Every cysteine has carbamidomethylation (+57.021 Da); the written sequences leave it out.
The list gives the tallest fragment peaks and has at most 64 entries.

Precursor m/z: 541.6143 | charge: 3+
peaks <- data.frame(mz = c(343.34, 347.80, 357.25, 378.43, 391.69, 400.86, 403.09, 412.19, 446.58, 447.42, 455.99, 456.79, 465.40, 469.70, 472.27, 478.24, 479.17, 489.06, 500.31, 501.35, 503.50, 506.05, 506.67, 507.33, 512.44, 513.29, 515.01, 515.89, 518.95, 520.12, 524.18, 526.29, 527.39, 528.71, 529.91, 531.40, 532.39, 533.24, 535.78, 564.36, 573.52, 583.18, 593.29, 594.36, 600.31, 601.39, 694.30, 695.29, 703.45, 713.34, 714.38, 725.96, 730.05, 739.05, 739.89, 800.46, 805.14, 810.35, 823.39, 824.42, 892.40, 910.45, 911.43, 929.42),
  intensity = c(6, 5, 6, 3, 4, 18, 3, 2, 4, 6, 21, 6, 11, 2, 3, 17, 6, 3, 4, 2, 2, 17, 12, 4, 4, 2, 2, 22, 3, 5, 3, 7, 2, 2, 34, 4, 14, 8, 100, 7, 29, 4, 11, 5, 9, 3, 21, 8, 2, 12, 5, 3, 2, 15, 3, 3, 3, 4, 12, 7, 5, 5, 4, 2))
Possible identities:
#1 KTLEQLSETDPYAK (confidence 99%)
Elemental formula: C71H115N17O26; Cleavages seen: 8 of 13; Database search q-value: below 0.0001; Measured neutral mass: 1621.821 Da; Order taken from the database: K1-L3, P11-K14
Peak labels:
| m/z | ion |
|---|---|
| 343.34 | b3 |
| 400.86 | b7++ |
| 412.19 | y7++ |
| 455.99 | y8++ |
| 465.40 | b8++ |
| 472.27 | b4 |
| 478.24 | y4 |
| 479.17 | y4 isotope |
| 506.67 | b9-H2O++ |
| 515.89 | b9++ |
| 535.78 | p-H2O+++ |
| 573.52 | b10++ |
| 593.29 | y5 |
| 594.36 | y5 isotope |
| 600.31 | b5 |
| 601.39 | b5 isotope |
| 694.30 | y6 |
| 695.29 | y6 isotope |
| 713.34 | b6 |
| 714.38 | b6 isotope |
| 739.05 | b13++ or y13-H2O++ |
| 800.46 | b7 |
| 823.39 | y7 |
| 824.42 | y7 isotope |
| 910.45 | y8 |
| 929.42 | b8 |

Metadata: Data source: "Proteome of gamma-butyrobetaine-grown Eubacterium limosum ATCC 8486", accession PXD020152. Taxonomy: Eubacterium limosum. The peptides result from digestion with trypsin. The instrument in this experiment was Orbitrap Fusion. Fragment masses are of low resolution, good to about 0.5 m/z.